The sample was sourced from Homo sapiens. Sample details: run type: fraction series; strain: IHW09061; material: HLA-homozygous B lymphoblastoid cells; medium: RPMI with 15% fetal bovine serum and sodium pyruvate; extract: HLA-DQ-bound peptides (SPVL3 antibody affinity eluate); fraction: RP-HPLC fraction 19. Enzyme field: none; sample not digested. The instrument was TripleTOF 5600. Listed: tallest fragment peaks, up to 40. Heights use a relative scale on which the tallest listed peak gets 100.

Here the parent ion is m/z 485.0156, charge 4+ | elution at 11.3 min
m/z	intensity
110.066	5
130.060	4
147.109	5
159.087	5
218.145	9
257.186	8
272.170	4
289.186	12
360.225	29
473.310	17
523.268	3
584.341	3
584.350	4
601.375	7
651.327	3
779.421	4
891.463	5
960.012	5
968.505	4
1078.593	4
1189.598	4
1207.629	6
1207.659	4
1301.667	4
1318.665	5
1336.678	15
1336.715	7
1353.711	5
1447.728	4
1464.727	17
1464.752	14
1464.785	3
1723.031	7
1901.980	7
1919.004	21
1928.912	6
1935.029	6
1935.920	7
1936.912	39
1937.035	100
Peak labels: {"147.109": "y1+", "218.145": "y2+", "272.170": "y3-NH3+", "289.186": "y3+", "360.225": "y4+", "473.310": "y5+", "523.268": "b4+", "584.341": "y6-NH3+", "601.375": "y6+", "651.327": "b5+", "779.421": "b6+", "1078.593": "b8+", "1189.598": "b9-H2O+", "1207.629": "b9+", "1318.665": "b10-H2O+", "1336.678": "b10+", "1447.728": "b11-NH3+", "1464.727": "b11+", "1937.035": "p+"}
Sequences that fit:
1. KEQHQKLWEEQLAAAK (almost certain)
Mods: none
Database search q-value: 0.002
Stretches of unproven order: K1-H4, L7-W8